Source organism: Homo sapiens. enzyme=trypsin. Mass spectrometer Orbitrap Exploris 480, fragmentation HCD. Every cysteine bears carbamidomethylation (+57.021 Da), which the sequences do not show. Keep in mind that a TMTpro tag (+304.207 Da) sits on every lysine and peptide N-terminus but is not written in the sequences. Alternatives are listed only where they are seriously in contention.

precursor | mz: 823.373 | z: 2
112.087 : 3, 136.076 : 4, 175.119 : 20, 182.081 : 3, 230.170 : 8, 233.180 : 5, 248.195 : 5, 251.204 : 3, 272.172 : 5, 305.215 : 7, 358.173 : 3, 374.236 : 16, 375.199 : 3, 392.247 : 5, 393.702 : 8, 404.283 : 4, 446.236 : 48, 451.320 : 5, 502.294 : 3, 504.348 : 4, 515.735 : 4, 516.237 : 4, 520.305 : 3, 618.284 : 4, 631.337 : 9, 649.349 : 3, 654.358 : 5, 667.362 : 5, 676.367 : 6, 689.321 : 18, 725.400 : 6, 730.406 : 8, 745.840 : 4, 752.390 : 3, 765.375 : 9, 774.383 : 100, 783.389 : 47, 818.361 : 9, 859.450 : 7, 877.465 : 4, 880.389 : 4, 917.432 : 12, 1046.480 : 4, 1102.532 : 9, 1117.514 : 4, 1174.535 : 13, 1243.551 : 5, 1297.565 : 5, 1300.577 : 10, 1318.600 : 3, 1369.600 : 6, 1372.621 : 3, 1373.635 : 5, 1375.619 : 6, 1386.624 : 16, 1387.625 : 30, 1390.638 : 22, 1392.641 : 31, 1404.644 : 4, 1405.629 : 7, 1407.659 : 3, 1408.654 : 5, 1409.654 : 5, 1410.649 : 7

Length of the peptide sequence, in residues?
It has 13 residues.

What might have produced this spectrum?
S[Phospho]GAEVEAGDAAER [0.99]

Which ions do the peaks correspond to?
112.087: immonium R-NH3, 175.119: y1, 305.215: whole tag, 358.173: y3-NH3, 375.199: y3, 446.236: y4, 502.294: b3-H3PO4, 618.284: y6, 631.337: b4-H3PO4, 689.321: y7, 730.406: b5-H3PO4, 774.383: parent-H3PO4 2+, 818.361: y8, 859.450: b6-H3PO4, 917.432: y9, 1046.480: y10, 1102.532: b9-H3PO4, 1117.514: y11, 1174.535: y12

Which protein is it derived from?
Ribonucleoprotein PTB-binding 1 (RAVER1, Q8IY67), residues 17 to 29.

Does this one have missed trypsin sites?
Missed sites: 0.

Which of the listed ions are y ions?
y1, y3, y4, y6, y7, y8, y9, y10, y11 and y12.

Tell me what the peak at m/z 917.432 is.
The ion observed at m/z 917.432 is y9. It represents the last 9 residues (VEAGDAAER), charge 1+.